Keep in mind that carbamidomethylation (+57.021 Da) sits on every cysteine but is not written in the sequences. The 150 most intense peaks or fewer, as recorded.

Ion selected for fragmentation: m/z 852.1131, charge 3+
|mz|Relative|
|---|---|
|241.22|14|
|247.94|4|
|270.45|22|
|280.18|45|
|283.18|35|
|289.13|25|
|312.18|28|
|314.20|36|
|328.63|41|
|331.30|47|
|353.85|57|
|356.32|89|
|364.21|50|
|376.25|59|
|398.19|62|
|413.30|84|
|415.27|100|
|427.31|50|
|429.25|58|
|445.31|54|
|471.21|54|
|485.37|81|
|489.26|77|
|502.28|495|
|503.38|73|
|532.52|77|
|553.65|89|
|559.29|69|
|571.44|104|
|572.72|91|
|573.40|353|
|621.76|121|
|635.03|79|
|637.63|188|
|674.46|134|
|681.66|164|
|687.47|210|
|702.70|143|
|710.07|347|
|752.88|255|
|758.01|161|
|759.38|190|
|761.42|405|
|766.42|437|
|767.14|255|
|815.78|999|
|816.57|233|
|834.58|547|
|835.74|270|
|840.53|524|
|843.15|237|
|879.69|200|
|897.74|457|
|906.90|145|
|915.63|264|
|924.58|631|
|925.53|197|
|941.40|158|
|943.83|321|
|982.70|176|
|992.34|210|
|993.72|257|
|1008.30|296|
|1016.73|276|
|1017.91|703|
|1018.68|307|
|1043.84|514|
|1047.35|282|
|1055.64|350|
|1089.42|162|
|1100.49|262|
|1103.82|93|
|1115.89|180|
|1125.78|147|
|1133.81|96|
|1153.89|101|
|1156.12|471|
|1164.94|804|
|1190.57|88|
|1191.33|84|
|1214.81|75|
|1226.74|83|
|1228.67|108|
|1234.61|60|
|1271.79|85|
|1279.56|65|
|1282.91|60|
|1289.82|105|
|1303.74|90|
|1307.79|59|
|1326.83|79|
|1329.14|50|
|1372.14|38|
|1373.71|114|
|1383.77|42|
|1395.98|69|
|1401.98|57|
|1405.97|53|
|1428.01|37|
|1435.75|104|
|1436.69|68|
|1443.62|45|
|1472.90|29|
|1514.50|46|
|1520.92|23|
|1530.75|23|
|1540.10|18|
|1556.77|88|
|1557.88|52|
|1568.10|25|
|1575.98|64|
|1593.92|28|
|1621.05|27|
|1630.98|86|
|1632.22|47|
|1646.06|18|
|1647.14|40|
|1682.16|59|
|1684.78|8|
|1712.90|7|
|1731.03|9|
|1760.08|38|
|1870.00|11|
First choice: IIEIAEQENIQHIVYSTAGGVNR [0.99]
Modified residues: none
Monoisotopic mass: 2553.3187 Da
Precursor mass error: -0.5 ppm
Explained intensity: 45%
Cleavages seen: 18 of 22
Measured neutral mass: 2553.317 Da
Stretches of unproven order: E8-I10, G20-V21
Peak labels:
mz,ion
815.78,b14++
1164.94,y21++
924.58,y9
1043.84,y19++
502.28,y5
897.74,b15++
766.42,b13++
761.42,y8
573.40,y6
1055.64,b19++
710.07,b12++
943.83,y17++
1008.30,y18++
1100.49,y20++
879.69,y16++
925.53,y9 13C
637.63,y12++
982.70,b17-H2O++
941.40,b16++
674.46,y7
1153.89,b10
1133.81,b21++
356.32,b3
1190.57,b22++
1630.98,b14
485.37,y5-NH3
503.38,y5 13C
445.31,y4
427.31,y4-H2O
1383.77,y13-H2O
289.13,y2

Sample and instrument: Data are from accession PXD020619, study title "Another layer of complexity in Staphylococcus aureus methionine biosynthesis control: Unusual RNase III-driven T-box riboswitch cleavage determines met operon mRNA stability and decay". The material is from Staphylococcus aureus subsp. aureus str. Newman. Sample conditions: strain: Newman; material: cells; medium: chemically defined medium without methionine; treatment: methionine addition after methionine deprivation; dose: 10 mM methionine. Proteins were subjected to digestion with trypsin. Fragments were measured at unit resolution, so match them within 0.5 m/z.